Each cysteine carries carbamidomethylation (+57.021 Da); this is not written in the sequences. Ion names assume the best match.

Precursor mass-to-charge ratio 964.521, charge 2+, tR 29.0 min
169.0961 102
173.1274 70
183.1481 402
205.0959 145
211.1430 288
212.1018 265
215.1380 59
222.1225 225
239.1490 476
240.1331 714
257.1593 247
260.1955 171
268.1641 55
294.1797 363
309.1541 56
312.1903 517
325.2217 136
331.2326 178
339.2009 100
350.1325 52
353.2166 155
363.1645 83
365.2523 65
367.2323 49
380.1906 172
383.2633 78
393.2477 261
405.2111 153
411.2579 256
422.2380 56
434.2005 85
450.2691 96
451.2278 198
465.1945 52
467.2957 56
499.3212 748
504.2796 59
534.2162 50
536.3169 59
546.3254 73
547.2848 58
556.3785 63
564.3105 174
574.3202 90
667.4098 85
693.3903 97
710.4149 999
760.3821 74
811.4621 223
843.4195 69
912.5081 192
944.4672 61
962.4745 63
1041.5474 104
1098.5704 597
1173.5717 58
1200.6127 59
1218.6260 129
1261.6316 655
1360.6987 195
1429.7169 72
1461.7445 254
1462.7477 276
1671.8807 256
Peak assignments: 260.1955 (y2 +LK), 331.2326 (y3 +A), 499.3212 (y5 +PA), 710.4149 (y7 +PN), 811.4621 (y8 +T), 912.5081 (y9 +T), 1041.5474 (y10 +E), 1098.5704 (y11 +G), 1261.6316 (y12 +Y), 1360.6987 (y13 +V), 1461.7445 (y14 +T), 1671.8807 (y16 +PI), 257.1593 (b2 +KQ), 467.2957 (b4 +PI), 667.4098 (b6 +TV), 1218.6260 (b11), 1429.7169 (b13 +PN), 693.3903 (y7-NH3), 239.1490 (b2-H2O), 240.1331 (b2-NH3), 450.2691 (b4-NH3), 1200.6127 (b11-H2O), 169.0961 (PA internal), 183.1481 (PI-CO internal), 211.1430 (PI internal), 212.1018 (PN internal), 215.1380 (IT internal), 294.1797 (PIT-H2O internal), 309.1541 (PNP internal), 312.1903 (PIT internal), 339.2009 (QPI internal), 350.1325 (YGE internal), 353.2166 (PAAL internal), 380.1906 (PNPA internal), 411.2579 (PITV internal), 451.2278 (PNPAA internal), 564.3105 (PNPAAL internal), 574.3202 (PITVY internal), 1462.7477 (y14+i)
Call: KQPITVYGETTPNPAALK
Match probability: 0.99
Chemical formula: C87H142N22O27 | Monoisotopic mass: 1927.0415 Da | Bonds covered: 12 of 17 | Protein's organism: Flavobacterium johnsoniae | Precursor neutral mass: 1927.027 Da | Residues whose order the peaks leave open: K1-Q2, P3-I4, P12-N13, P14-A15, L17-K18

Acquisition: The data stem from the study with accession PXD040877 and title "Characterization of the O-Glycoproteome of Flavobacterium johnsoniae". The analysed material came from Flavobacterium johnsoniae UW101. Sample details: strain: UW101; material: soluble fraction; extract: SDS-PAGE gel bands, trypsin digest. Enzymatic digestion was performed using trypsin. The peptides were measured on Orbitrap Fusion Lumos.